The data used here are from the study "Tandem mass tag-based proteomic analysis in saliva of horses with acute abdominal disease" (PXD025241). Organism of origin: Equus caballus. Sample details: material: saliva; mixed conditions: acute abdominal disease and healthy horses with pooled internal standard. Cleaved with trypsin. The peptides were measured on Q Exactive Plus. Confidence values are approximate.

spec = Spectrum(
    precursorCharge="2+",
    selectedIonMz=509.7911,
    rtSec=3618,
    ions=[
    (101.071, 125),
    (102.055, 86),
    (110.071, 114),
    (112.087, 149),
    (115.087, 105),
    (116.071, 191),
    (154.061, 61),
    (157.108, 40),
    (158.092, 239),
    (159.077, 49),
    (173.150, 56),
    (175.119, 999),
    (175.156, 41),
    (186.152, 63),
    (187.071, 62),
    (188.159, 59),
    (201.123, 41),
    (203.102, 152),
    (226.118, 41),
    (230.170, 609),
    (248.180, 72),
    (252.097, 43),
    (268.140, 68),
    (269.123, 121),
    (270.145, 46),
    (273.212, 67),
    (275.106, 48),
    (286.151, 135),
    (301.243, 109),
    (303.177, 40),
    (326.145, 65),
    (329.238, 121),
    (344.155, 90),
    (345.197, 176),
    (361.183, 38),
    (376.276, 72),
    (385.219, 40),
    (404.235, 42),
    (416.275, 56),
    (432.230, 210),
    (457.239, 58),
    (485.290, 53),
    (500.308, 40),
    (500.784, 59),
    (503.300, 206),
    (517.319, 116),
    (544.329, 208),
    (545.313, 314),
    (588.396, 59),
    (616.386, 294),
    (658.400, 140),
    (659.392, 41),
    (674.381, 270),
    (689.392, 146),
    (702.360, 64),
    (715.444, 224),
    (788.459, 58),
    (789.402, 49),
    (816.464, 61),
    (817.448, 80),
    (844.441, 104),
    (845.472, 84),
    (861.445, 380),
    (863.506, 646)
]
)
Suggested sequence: (+229.16)-DSILGER
Match confidence: 0.45
Alternatives: (+229.16)-DSLLGER [0.45]
Neutral mass: 1017.568 Da
Annotation (best match): y1 at 175.119, y3 at 361.183, y6 at 674.381, b1 at 345.197, b2 at 432.230, b3 at 545.313, b4 at 658.400, y1-H2O at 157.108, y1-NH3 at 158.092, y2-H2O at 286.151, y3-NH3 at 344.155, y4-NH3 at 457.239, a2 at 404.235, a3 at 517.319, p-H2O++ at 500.784, immonium E at 102.055, immonium R-NH3 at 112.087, cleaved tag at 230.170